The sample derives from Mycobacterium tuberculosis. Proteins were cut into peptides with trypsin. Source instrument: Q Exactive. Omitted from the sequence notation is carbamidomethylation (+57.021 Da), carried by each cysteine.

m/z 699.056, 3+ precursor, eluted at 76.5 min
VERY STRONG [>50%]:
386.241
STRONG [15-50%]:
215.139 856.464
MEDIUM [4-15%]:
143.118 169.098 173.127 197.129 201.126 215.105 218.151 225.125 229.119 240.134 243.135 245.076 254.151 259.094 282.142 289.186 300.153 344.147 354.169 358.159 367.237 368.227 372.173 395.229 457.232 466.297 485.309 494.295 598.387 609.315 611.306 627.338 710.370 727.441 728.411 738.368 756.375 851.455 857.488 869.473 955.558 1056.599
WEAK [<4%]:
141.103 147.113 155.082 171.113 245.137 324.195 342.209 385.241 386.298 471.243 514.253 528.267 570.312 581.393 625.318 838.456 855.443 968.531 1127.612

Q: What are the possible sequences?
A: EIGLVDELVATVEELVPAAK
Confidence: near certain, 99%

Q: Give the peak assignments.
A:
147.113 → y1
218.151 → y2
289.186 → y3
386.241 → y4
485.309 → y5
598.387 → y6
727.441 → y7
856.464 → y8
955.558 → y9
1056.599 → y10
1127.612 → y11
243.135 → b2
300.153 → b3
627.338 → b6
756.375 → b7
869.473 → b8
968.531 → b9
201.126 → y2-NH3
368.227 → y4-H2O
838.456 → y8-H2O
225.125 → b2-H2O
282.142 → b3-H2O
395.229 → b4-H2O
494.295 → b5-H2O
609.315 → b6-H2O
738.368 → b7-H2O
851.455 → b8-H2O
215.139 → a2
141.103 → int. PA-CO
143.118 → int. IG-CO
169.098 → int. PA
171.113 → int. IG
197.129 → int. VP
215.105 → int. VD
229.119 → int. VE
240.134 → int. PAA
245.076 → int. DE
259.094 → int. EE
344.147 → int. VDE
358.159 → int. DEL
457.232 → int. LVDE
471.243 → int. VEEL

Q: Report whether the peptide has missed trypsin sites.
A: It has none.

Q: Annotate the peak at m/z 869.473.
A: The peak at m/z 869.473 comes from b8, that is, the first 8 residues (EIGLVDEL), charge 1+.